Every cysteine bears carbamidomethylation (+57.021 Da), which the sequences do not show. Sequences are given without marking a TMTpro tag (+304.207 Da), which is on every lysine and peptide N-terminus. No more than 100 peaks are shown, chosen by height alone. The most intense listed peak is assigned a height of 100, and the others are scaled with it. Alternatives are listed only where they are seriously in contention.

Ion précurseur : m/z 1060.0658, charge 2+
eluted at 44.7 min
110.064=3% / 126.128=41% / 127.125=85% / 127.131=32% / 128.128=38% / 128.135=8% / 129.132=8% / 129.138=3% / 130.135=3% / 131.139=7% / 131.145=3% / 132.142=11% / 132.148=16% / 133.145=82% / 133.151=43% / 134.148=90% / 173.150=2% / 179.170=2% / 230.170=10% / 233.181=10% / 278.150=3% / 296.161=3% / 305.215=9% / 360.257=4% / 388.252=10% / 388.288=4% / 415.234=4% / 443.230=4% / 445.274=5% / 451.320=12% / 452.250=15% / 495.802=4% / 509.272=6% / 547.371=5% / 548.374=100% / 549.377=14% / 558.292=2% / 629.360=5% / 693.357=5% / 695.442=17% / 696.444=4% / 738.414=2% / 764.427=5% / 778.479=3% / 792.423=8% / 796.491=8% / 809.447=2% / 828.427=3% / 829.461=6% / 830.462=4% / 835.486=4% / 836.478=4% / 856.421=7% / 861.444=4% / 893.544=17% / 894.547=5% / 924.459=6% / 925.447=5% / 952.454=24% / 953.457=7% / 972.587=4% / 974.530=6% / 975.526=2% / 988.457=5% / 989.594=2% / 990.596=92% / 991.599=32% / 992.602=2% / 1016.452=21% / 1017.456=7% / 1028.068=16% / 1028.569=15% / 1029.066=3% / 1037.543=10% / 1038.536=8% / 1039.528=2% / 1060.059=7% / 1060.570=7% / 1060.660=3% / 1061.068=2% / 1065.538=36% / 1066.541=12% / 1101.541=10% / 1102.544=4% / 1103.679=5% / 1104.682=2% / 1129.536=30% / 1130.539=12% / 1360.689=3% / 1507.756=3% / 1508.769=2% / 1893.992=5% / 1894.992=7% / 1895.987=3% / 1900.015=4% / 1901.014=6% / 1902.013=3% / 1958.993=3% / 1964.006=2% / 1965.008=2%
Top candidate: M[Oxidation]GPSYCLPPTFPK (confidence 0.99)
PTMs: oxidation on M1
Calculated monoisotopic mass: 2118.1139 Da
Precursor mass error: +1.5 ppm
Share of listed intensity explained: 87%
Bonds covered: 11 of 12
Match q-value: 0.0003
Source protein: Phosphoribosylformylglycinamidine synthase (PFAS, O15067)
Organism: Homo sapiens
Observed mass: 2118.117 Da
Peaks accounted for: 451.320 y1 +K | 548.374 y2 +P | 695.442 y3 +F | 796.491 y4 +T | 893.544 y5 +P | 990.596 y6 +P | 495.802 y6(2+) | 1103.679 y7 +L | 452.250 b1 +M[Oxidation] | 509.272 b2 +G | 693.357 b4 +PS | 856.421 b5 +Y | 1016.452 b6 +C | 1129.536 b7 +L | 778.479 y4-H2O | 972.587 y6-H2O | 445.274 b2-CH4SO | 629.360 b4-CH4SO | 792.423 b5-CH4SO | 952.454 b6-CH4SO | 1065.538 b7-CH4SO | 1360.689 b10-CH4SO | 1507.756 b11-CH4SO | 828.427 a5 | 988.457 a6 | 1101.541 a7 | 1028.068 p-CH4SO(2+) | 1060.059 p(2+) | 278.150 int. PPT-H2O | 296.161 int. PPT | 443.230 int. PPTF | 305.215 whole tag | 126.128 reporter | 127.125 reporter | 127.131 reporter | 128.128 reporter | 128.135 reporter | 129.132 reporter | 129.138 reporter | 130.135 reporter | 131.139 reporter | 131.145 reporter | 132.142 reporter | 132.148 reporter | 133.145 reporter | 133.151 reporter | 134.148 reporter | 549.377 y2 iso1 | 696.444 y3 iso1 | 894.547 y5 iso1 | 953.457 b6-CH4SO iso1 | 991.599 y6 iso1 | 992.602 y6 iso2 | 1017.456 b6 iso1 | 1028.569 p-CH4SO(2+) iso1 | 1029.066 p-CH4SO(2+) iso2 | 1060.570 p(2+) iso1 | 1061.068 p(2+) iso2 | 1066.541 b7-CH4SO iso1 | 1102.544 a7 iso1 | 1104.682 y7 iso1 | 1130.539 b7 iso1 | 1508.769 b11-CH4SO iso1

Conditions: Biological source: Homo sapiens. Recorded for this sample: material: cells; health: childhood B cell precursor acute lymphoblastic leukemia; extract: soluble protein after heat treatment; fraction: 57. The enzyme used for digestion was trypsin. Tandem mass spectra were obtained on Q Exactive HF by means of HCD fragmentation.